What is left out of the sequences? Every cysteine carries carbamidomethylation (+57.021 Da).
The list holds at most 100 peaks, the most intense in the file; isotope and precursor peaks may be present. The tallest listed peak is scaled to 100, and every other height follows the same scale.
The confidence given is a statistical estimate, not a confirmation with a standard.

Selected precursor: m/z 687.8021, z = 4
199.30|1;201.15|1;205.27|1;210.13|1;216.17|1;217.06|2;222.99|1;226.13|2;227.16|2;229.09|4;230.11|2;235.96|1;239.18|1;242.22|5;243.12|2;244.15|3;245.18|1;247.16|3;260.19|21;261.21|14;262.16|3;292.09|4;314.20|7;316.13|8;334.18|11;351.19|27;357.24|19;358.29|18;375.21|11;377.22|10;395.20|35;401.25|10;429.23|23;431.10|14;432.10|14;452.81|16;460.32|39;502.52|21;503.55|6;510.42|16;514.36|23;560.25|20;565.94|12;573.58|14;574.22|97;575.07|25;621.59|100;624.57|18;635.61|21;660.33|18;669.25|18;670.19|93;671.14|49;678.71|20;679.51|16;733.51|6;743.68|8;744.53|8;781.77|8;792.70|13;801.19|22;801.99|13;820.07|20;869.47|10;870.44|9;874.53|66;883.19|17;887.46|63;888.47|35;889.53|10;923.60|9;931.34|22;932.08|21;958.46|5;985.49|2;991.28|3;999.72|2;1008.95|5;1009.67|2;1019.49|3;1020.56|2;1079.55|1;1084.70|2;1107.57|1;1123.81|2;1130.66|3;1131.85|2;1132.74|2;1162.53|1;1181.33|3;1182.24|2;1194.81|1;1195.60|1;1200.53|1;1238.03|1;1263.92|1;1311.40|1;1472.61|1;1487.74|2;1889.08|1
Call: KYDEITHPPSTTDDEN(+0.98)GDKNDNGGK
Match confidence: good
Mods: deamidation on N16
Molecular formula: C112H170N32O49
Calculated monoisotopic mass: 2747.1794 Da
Precursor error: -0.1 ppm
Cleavages seen: 11 of 24
Protein's organism: Saccharomyces cerevisiae
Order not shown by the fragments: K1-Y2, D3-H7, P9-T11, G17-D18, K19-D21, N22-K25
Peak annotations:
y4: 375.21
y9(2+): 452.81
y10: 1019.49
y10(2+): 510.42
y13(3+): 460.32
y17(2+): 883.19
y18(2+): 931.34
y18(3+): 621.59
y23(3+): 820.07
b2: 292.09
b7: 887.46
b11(2+): 635.61
b13(2+): 743.68
b14(2+): 801.19
b18(2+): 1008.95
y3-NH3: 244.15
y4-H2O: 357.24
b6-NH3: 733.51
b7-H2O: 869.47
y15-H2O(2+) or y22(3+): 781.77
y24(3+) or y17-NH3(2+): 874.53
b7 M+1: 888.47
y10 M+1: 1020.56

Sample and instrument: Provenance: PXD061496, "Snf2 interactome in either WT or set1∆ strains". The sample comes from Saccharomyces cerevisiae. Digested with trypsin. Acquisition was done on Orbitrap Fusion. Expect fragment mass errors of up to 0.5 m/z.